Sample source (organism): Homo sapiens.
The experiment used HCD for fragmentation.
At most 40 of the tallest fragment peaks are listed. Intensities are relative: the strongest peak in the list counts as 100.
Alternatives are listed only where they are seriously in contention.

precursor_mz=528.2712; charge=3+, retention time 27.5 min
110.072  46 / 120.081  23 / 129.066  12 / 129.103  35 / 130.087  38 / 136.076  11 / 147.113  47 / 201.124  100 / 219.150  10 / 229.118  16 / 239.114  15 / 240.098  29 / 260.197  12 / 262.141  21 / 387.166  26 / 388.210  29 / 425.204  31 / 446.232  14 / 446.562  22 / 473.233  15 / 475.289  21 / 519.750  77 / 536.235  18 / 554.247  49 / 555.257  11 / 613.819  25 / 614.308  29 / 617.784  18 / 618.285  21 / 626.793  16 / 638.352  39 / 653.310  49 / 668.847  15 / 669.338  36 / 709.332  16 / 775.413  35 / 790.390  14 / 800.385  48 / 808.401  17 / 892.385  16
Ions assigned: y1 +K at 147.11, y2 +L at 260.20, y5 +GSA at 475.29, y6 +Y at 638.35, y7 +H at 775.41, y7 2+ at 388.21, y11 2+ at 613.82, b2 +DI at 229.12, b6 at 709.33, b7 +V at 808.40, b8 2+ +H at 473.23, b11 2+ +YGS at 626.79, y1-H2O at 129.10, y1-NH3 at 130.09, y12-H2O 2+ at 668.85, y12-NH3 2+ at 669.34, b7-H2O at 790.39, b11-H2O 2+ at 617.78, b11-NH3 2+ at 618.29, b12-H2O 2+ at 653.31, a2 at 201.12, Imm-H at 110.07, Imm-Y at 136.08
Ranking:
* DIQHNTVHYGSALK [0.99]
Mods: none
Precursor error: +1.1 ppm
Organism: Homo sapiens
Precursor neutral mass: 1581.792 Da
Order not fixed by the main ion series: D1-I2, H4-T6, G10-S11